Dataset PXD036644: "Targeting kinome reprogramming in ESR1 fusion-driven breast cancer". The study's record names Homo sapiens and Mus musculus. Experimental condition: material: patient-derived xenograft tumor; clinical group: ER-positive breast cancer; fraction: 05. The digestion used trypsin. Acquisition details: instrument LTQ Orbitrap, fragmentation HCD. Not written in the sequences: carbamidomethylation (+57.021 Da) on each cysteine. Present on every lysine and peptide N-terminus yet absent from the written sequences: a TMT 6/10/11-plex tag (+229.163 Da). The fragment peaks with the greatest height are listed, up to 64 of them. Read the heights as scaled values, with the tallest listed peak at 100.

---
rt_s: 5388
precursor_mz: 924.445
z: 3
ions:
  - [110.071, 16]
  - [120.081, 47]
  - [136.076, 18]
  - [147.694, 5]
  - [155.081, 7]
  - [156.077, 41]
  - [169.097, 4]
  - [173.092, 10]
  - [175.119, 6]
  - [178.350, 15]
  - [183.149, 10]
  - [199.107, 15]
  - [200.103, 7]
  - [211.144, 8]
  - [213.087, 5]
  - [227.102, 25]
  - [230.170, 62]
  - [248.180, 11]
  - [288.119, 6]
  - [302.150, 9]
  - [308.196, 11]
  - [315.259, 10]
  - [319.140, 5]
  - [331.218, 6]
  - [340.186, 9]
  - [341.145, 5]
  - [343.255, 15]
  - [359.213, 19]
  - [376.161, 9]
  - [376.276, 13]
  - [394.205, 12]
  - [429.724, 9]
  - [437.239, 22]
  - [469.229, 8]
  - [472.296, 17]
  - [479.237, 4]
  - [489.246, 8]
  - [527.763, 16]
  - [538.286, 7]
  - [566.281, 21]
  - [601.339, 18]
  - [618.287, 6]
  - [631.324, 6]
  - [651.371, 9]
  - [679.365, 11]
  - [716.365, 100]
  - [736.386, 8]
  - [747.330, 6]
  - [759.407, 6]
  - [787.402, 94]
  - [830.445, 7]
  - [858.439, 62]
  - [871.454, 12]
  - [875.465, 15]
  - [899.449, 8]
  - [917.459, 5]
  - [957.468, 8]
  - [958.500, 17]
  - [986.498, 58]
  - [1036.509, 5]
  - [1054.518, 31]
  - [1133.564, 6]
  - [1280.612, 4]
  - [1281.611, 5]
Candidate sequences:
1. EIEDAAQFATADPEPPLEELGYH [very high]
Share of listed intensity explained: 83%; Bonds covered: 17 of 22; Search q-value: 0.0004; Termini: one end was not made by the enzyme; Order not shown by the fragments: A9-D12, P13-E14, P16-L17
Assigned peaks:
imm. H: 110.071
imm. F: 120.081
imm. Y: 136.076
internal-AT-H2O: 155.081
y1: 156.077
internal-AT: 173.092
internal-PL-CO: 183.149
internal-PE-CO: 199.107
internal-AQ: 200.103
internal-PL: 211.144
internal-DP: 213.087
internal-PE: 227.102
cleaved tag: 230.170
internal-TAD: 288.119
internal-PPL: 308.196
y2: 319.140
a1: 331.218
internal-PLE: 340.186
b1: 359.213
y3: 376.161
internal-EPPL: 437.239
internal-PLEE: 469.229
b2: 472.296
y8++: 479.237
y4: 489.246
y9++: 527.763
internal-PPLEE: 566.281
b3: 601.339
y5: 618.287
internal-PPLEEL: 679.365
b4: 716.365
y6: 747.330
a5: 759.407
b5: 787.402
a6: 830.445
b6: 858.439
y8: 957.468
a7: 958.500
b7: 986.498
y9-H2O: 1036.509
y9: 1054.518
b8: 1133.564
y11: 1280.612
y11 13C: 1281.611